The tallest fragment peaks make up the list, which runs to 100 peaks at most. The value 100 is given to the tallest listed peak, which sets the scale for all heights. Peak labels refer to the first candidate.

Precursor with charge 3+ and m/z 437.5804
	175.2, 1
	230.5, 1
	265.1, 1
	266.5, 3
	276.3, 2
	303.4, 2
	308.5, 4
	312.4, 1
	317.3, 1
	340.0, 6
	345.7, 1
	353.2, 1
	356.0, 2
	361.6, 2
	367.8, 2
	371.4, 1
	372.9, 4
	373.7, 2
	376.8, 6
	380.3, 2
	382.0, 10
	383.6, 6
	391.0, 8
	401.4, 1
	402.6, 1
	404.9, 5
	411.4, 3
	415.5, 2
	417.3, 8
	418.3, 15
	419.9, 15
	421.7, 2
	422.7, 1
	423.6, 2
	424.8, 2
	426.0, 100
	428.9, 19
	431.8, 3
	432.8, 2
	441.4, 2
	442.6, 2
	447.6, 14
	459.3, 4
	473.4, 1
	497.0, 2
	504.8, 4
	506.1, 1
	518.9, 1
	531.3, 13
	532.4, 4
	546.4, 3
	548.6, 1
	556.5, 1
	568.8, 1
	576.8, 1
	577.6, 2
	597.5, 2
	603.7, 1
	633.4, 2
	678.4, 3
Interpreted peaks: y(3) +DQR 418.3 | y(4) +L 531.3 | y(5) +F 678.4 | y(5)++ 340.0 | b(2) +K[+229.1629]T 459.3 | b(3) +S 546.4 | b(4) +S 633.4 | b(5)++ +F 391.0 | b(6)++ +L 447.6 | b(7)++ +D 504.8 | b(2)-H2O 441.4 | b(5)-H2O++ 382.0 | y(4) isotope 532.4
Leading candidate: K[+229.1629]TSSFLDQR, fair
Measured neutral mass: 1309.719 Da

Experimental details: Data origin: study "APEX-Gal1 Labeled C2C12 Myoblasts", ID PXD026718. Sample organism: Mus musculus. Protein cleavage by trypsin. Spectra from Orbitrap Fusion, fragmentation method CID. Expect fragment mass errors of up to 0.5 m/z.